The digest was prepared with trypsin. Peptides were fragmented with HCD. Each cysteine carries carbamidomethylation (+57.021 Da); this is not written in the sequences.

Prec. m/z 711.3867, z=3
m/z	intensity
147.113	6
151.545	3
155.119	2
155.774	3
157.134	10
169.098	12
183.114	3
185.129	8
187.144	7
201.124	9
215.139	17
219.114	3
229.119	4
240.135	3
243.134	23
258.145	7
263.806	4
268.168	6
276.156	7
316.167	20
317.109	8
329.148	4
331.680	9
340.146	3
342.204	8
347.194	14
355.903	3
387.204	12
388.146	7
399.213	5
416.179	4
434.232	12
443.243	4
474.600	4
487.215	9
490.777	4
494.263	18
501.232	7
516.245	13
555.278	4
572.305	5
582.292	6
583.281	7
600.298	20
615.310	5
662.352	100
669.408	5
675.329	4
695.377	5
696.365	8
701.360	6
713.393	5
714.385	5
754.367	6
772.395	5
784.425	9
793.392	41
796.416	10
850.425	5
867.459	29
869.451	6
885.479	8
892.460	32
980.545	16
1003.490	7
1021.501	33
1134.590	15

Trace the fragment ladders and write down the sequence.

The precursor, m/z 711.3867 with charge state 3+, has neutral mass 2131.138 Da.

Series: y; read from: C-terminus; start: water plus a proton (19.018):
y1 147.113: +128.095 = K
y2 276.156: +129.043 = E
y3 347.194: +71.038 = A
y4 494.263: +147.069 = F
y6 662.352: +168.089 = a gap that fits A + P (order open)
y7 793.392: +131.040 = M
y8 892.460: +99.068 = V
y9 1021.501: +129.041 = E
y10 1134.590: +113.089 = L/I
Remainder from the last y ion to MH+: 997.56 = an unassigned stretch

Reading the b ions from the N-terminus, with a proton (1.007) as the start:
b2 185.129: +184.122 = a gap that fits A + L/I (order open)
b(n) 501.232: +316.103 = an unassigned stretch
b(n) 600.298: +99.066 = V
b(n) 713.393: +113.095 = L/I
b(n) 784.425: +71.032 = A
b(n) 885.479: +101.054 = T

Across the two ladders, b 885.479 to the complement of y 1134.590: 113.08 = L/I

That gives {184.122}{316.103}VLATLLEVM{168.089}FAEK; these steps do not settle the rest. L is written for L/I.

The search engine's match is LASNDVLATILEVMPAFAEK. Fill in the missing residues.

The gap of 184.122 is LA, calculated 184.121.
The gap of 316.103 is SND, calculated 316.102.
The gap of 168.089 is PA, calculated 168.090.
Whole peptide: calculated 2131.123 Da, measured 2131.138.

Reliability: near certain
Explained peaks:
mz,ion
147.113,y(1)
276.156,y(2)
347.194,y(3)
494.263,y(4)
662.352,y(6)
331.680,y(6)²⁺
793.392,y(7)
892.460,y(8)
1021.501,y(9)
1134.590,y(10)
185.129,b(2)
501.232,b(5)
600.298,b(6)
713.393,b(7)
784.425,b(8)
885.479,b(9)
258.145,y(2)-H2O
1003.490,y(9)-H2O
582.292,b(6)-H2O
583.281,b(6)-NH3
695.377,b(7)-H2O
696.365,b(7)-NH3
867.459,b(9)-H2O
980.545,b(10)-H2O
157.134,a(2)
572.305,a(6)
169.098,PA internal
187.144,TI-CO internal
201.124,EV-CO internal
215.139,TI internal
219.114,AF internal
229.119,EV internal
243.134,LE internal
316.167,PAF internal
317.109,SND internal
329.148,NDV internal
342.204,LEV internal
387.204,PAFA internal
388.146,ASND internal
416.179,SNDV internal
516.245,PAFAE internal